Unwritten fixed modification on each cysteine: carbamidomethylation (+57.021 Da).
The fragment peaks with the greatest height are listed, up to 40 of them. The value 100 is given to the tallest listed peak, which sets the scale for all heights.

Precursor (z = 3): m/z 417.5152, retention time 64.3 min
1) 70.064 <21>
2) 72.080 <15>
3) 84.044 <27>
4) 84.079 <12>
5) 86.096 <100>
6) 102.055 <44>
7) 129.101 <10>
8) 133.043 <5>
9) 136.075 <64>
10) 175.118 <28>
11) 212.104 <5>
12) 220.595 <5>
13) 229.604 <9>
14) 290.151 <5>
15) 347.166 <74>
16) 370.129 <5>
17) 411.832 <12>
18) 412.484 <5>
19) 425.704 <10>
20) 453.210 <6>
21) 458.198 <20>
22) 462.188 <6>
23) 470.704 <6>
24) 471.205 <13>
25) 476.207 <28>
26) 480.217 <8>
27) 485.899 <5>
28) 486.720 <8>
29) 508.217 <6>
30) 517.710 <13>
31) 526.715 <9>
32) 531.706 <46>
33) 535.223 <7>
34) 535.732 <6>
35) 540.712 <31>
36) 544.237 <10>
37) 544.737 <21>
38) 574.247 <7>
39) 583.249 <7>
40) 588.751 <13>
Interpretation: no peptide assigned
Neutral mass: 1249.524 Da

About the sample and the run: The sample originates from Haloferax mediterranei ATCC 33500. Digested with trypsin. Acquired with CID fragmentation.